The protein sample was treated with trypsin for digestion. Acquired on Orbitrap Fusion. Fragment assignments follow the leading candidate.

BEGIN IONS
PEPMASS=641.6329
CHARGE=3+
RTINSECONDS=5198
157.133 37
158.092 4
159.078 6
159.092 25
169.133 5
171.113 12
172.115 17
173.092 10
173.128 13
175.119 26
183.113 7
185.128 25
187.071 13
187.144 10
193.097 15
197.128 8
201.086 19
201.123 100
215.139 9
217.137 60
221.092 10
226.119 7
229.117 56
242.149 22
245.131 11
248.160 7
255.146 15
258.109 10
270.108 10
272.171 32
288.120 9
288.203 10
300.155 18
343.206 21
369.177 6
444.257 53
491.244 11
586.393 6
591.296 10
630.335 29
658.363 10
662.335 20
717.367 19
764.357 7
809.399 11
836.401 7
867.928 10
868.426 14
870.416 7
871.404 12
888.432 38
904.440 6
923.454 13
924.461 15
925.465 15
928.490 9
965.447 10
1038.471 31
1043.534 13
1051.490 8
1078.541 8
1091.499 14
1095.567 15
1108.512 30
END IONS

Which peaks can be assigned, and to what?
y(1) 175.12
y(2) 272.17
y(3) 343.21
y(4) 444.26
y(5) 630.34
y(6) 717.37
y(8) 888.43
y(9) 1051.49
y(10) 1108.51
y(17)++ 904.44
b(2) 229.12
b(3) 300.16
y(1)-NH3 158.09
y(2)-NH3 255.15
y(8)-H2O 870.42
y(8)-NH3 871.40
y(10)-NH3 1091.50
a(2) 201.12
internal-LA-CO 157.13
internal-EG-CO 159.08
internal-TA 173.09
internal-LA 185.13
internal-EG 187.07
internal-GY-CO 193.10
internal-AE 201.09
internal-GY 221.09
internal-AEG 258.11
internal-GET-H2O 270.11
internal-GET 288.12
imm(W) 159.09

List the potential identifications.
DLAEGETVGYGNSWTAPR
Confidence in the match: 0.99